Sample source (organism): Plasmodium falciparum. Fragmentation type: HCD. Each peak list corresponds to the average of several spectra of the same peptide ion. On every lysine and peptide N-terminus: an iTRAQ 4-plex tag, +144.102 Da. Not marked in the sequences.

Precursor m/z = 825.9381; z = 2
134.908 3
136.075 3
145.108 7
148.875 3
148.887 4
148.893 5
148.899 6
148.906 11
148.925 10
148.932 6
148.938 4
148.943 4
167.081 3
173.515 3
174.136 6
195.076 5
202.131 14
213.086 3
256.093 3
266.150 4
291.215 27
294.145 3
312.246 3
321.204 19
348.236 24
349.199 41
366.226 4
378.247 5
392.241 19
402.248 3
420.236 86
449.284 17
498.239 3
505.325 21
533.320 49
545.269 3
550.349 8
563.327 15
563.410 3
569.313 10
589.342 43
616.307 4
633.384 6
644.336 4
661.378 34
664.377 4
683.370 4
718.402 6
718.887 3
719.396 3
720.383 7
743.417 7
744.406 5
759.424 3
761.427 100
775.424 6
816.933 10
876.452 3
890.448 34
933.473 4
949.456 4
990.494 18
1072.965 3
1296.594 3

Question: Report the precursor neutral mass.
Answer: 1649.862 Da, i.e. (m/z − 1.00728) × 2.

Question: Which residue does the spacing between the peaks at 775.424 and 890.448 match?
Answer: Between the peaks lies a gap of 115.024, matching aspartate (D), for which the residue mass is 115.027.

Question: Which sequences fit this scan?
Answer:
1) GFAIQGGDPTNTGK	very high, 99%

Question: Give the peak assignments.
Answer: [(291.215, "y1 +K"), (348.236, "y2 +G"), (449.284, "y3 +T"), (563.327, "y4 +N"), (664.377, "y5 +T"), (761.427, "y6 +P"), (876.452, "y7 +D"), (933.473, "y8 +G"), (990.494, "y9 +G"), (202.131, "b1 +G"), (349.199, "b2 +F"), (420.236, "b3 +A"), (533.320, "b4 +I"), (661.378, "b5 +Q"), (718.402, "b6 +G"), (775.424, "b7 +G"), (890.448, "b8 +D"), (743.417, "y6-H2O"), (744.406, "y6-NH3"), (174.136, "a1"), (321.204, "a2"), (392.241, "a3"), (505.325, "a4"), (633.384, "a5"), (816.933, "parent-H2O^2"), (213.086, "DP internal"), (145.108, "tag ion"), (719.396, "b6 13C")]

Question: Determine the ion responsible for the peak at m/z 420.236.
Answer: The peak at m/z 420.236 is the ion b3, which here means the first 3 residues (GFA), charge 1+.

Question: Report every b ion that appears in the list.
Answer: b1, b2, b3, b4, b5, b6, b7 and b8.

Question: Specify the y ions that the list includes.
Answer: y1, y2, y3, y4, y5, y6, y7, y8 and y9.